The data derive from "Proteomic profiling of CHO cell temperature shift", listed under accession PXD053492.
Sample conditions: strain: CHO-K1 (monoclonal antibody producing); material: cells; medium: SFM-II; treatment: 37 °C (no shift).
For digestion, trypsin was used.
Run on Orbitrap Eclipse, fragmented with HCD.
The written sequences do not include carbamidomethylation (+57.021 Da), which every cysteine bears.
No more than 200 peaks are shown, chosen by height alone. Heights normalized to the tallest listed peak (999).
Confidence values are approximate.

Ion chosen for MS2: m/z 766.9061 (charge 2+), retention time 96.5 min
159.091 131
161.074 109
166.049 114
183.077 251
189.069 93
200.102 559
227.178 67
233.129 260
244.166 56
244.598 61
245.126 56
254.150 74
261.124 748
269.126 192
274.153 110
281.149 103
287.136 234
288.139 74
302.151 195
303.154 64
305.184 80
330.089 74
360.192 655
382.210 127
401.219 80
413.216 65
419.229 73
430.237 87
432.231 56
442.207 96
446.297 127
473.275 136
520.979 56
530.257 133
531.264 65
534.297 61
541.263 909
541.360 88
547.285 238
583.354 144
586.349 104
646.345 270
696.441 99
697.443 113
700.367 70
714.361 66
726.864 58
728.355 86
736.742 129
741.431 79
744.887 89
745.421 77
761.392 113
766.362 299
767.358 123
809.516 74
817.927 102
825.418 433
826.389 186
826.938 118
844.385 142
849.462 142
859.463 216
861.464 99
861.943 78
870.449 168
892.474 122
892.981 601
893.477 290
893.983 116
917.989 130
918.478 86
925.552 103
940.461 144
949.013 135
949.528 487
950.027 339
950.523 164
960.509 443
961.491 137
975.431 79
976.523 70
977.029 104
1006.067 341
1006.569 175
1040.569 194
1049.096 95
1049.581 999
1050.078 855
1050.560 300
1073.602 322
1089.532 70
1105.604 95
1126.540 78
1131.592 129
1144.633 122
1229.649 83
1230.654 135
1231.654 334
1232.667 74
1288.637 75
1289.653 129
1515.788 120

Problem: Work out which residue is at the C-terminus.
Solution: K, lysine.

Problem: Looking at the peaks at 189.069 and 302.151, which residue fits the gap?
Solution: The gap comes to 113.082. The residue that fits is leucine or isoleucine (L/I), residue mass 113.084.

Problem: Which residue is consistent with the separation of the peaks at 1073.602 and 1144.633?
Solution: Observed 71.031, residue mass 71.037, matched to alanine (A).

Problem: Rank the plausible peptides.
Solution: GMLSALTNVVQNTGK [99%]

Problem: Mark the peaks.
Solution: 161.074 a2; 189.069 b2; 274.153 a3; 302.151 b3; 303.154 b3 iso1; 305.184 y3; 401.219 y4-H2O; 419.229 y4; 430.237 y8(2+); 442.207 b5-H2O; 530.257 y5-NH3; 531.264 y5-NH3 iso1; 547.285 y5; 646.345 y6; 745.421 y7; 859.463 y8; 870.449 b9-NH3; 960.509 y9; 1073.602 y10; 1144.633 y11; 1231.654 y12; 1232.667 y12 iso1
Looks chimeric with: AQSLLSTDREASIDILHSIVK (3+), giving 200.102 b2; 287.136 b3; 446.297 y4; 583.354 y5; 696.441 y6